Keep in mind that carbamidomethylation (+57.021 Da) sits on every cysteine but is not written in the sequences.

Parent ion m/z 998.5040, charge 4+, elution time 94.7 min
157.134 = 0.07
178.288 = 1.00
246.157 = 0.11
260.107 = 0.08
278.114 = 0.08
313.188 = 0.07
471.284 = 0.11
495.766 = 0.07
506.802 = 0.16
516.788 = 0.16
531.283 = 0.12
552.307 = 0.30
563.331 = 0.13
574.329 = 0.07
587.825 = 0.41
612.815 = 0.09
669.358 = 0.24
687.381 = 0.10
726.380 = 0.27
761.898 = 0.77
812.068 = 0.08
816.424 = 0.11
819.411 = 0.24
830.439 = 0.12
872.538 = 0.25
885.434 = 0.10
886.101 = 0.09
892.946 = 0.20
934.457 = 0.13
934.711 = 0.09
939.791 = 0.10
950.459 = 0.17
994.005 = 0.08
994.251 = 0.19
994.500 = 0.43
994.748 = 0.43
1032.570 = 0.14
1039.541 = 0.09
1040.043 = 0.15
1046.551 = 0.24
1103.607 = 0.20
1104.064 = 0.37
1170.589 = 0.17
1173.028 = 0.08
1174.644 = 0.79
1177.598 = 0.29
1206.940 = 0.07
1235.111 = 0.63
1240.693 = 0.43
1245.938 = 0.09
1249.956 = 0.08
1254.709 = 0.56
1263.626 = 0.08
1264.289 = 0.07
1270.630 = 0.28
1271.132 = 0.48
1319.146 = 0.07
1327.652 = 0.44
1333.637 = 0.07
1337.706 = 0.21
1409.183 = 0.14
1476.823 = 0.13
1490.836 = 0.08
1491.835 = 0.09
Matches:
  AIQLHPLVCAAYNADFDGD[Methyl]QMAVHVPLTLEAQLEAR, 15%
  AIQLHPLVCAAYNADFDGDQMAVHVPLTLE[Methyl]AQLEAR, 15%
The site of the modification is ambiguous.
Observed mass: 3989.987 Da
Interpreted peaks, taking the likeliest candidate: 157.134 a(2)+ | 246.157 y(2)+ | 260.107 int(VC) | 278.114 int(YN) | 313.188 b(3)+ | 516.788 b(9)++ | 552.307 b(10)++ | 563.331 b(5)+ | 587.825 b(11)++ | 669.358 b(12)++ | 687.381 y(6)+ | 726.380 b(13)++ | 761.898 b(14)++ | 816.424 y(7)+ | 819.411 b(15)++ | 872.538 b(8)+ | 885.434 y(24)+++ | 892.946 b(16)++ | 939.791 y(25)+++ | 950.459 b(17)++ | 994.005 prec-H2O++++ | 994.251 prec-NH3++++ | 994.500 prec-NH3++++ iso1 | 994.748 prec-NH3++++ iso2 | 1032.570 b(9)+ | 1046.551 y(19)++ | 1103.607 b(10)+ | 1104.064 y(20)++ | 1174.644 b(11)+ | 1177.598 y(21)++ | 1235.111 y(22)++ | 1240.693 y(11)+ | 1270.630 y(23)++ | 1271.132 y(23)++ iso1 | 1319.146 y(24)-NH3++ | 1327.652 y(24)++ | 1337.706 b(12)+ | 1409.183 y(25)++ | 1476.823 y(13)+

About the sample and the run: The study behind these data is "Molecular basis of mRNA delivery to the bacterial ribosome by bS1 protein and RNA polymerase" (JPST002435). The material is from Escherichia coli. Recorded for this sample: fraction: peptide SEC fraction 5. Digestion enzyme: trypsin. Peptides were fragmented with HCD and the spectra were recorded on Orbitrap Fusion Lumos.